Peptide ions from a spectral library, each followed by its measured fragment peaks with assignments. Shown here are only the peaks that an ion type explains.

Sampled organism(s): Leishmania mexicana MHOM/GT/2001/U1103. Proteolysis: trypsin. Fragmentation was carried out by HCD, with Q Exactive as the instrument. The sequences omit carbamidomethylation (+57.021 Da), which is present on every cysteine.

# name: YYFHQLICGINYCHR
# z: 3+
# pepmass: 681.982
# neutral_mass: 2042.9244
MZ rel_int label
749.314 100.00 y5
739.319 52.05 b5
299.138 49.46 a2
1079.458 48.51 y8
852.395 44.04 b6
635.269 42.04 y4
919.410 40.43 y7
413.193 39.92 int FHQ
472.207 31.32 y3
732.288 22.22 y5-17
312.179 21.72 y2
862.399 21.26 y6
327.133 20.76 b2
295.154 17.36 y2-17
583.261 11.28 b9-17(2+)
611.264 10.42 b4
379.208 10.30 int HQL
526.276 10.15 int FHQL
576.258 9.96 int YFHQ
965.499 8.65 b7
1305.625 8.61 y10
1062.437 7.73 y8-17
Conf.: very strong, 99%

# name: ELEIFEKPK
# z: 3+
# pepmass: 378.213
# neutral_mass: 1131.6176
MZ rel_int label
244.165 100.00 y2
215.139 77.46 a2
648.371 65.78 y5
226.155 40.97 y2-18
372.260 36.42 y3
501.302 34.77 y4
240.134 25.98 int EK-18
233.165 16.76 int IF-28
225.123 16.22 b2-18
249.123 14.58 int FE-28
243.134 14.38 b2
483.293 14.35 y4-18
277.118 13.82 int FE
324.689 7.33 y5(2+)
354.249 6.91 y3-18
261.159 6.36 int IF
405.213 3.68 int FEK
372.192 3.68 int EIF-18
436.749 2.70 y7-18(2+)
227.138 2.67 y2-17
387.204 2.39 int FEK-18
258.145 2.31 int EK
354.167 2.22 b3-18
390.202 2.15 int EIF
761.448 1.99 y6
381.232 1.90 y6(2+)
Conf.: very strong, 99%

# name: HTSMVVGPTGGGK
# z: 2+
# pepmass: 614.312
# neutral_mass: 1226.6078
MZ rel_int label
573.299 100.00 y7
239.114 52.59 b2
516.278 43.36 y6
318.178 40.80 y4
672.369 40.43 y8
989.508 33.25 y11
261.155 20.13 y3
555.289 16.38 y7-18
204.134 16.09 y2
556.254 14.00 b5
211.120 13.83 a2
771.431 13.32 y9
221.104 13.01 b2-18
1090.561 12.49 y12
302.117 11.51 int TSM-18
538.246 11.32 b5-18
605.308 10.41 parent-18(2+)
902.473 10.27 y10
439.175 9.91 b4-18
419.225 9.83 y5
637.312 9.00 b6-18
694.334 8.58 b7-18
326.146 7.58 b3
498.268 7.24 y6-18
320.127 6.98 int TSM
186.124 4.50 y2-18
528.260 4.43 a5
457.185 4.38 b4
219.079 4.16 int SM
238.119 3.75 int GPT-18
370.173 3.67 int PTGGG
256.129 3.38 int GPT
318.147 3.04 int SMV
655.317 2.85 b6
308.135 1.93 b3-18
Conf.: very strong, 99%

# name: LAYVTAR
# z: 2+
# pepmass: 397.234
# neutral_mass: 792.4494
MZ rel_int label
609.335 100.00 y5
680.372 60.85 y6
446.273 49.55 y4
347.204 44.73 y3
235.143 24.43 int YV-28
229.130 20.58 y2-17
330.178 19.31 b3-18
185.128 15.85 b2
246.156 13.34 y2
263.139 9.80 int YV
364.186 8.39 int YVT
346.178 3.34 int YVT-18
201.123 2.33 int VT
183.113 2.23 int VT-18
Conf.: very strong, 99%

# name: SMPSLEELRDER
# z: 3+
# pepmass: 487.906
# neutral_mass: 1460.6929
MZ rel_int label
304.161 100.00 y2
201.123 47.24 int SL
191.085 35.16 a2
243.134 26.34 int LE
573.790 19.18 y9(2+)
622.318 14.83 y10(2+)
929.432 10.97 y7-17
1129.550 9.67 y9-17
185.092 7.87 int PS
800.392 7.40 y6-17
219.079 7.11 b2
287.134 6.18 y2-17
671.344 5.76 y5-17
286.151 5.54 y2-18
530.274 5.38 y8(2+)
215.140 5.13 int LE-28
344.690 5.06 y5(2+)
419.189 4.91 y3
1042.519 4.69 y8-17
514.261 4.01 int ELRD
409.210 3.23 y6(2+)
385.220 3.13 int LRD
558.263 2.98 y4-17
613.809 2.87 y10-17(2+)
556.264 2.62 int PSLEE
183.112 2.58 int SL-18
427.219 2.35 int PSLE
Conf.: very strong, 99%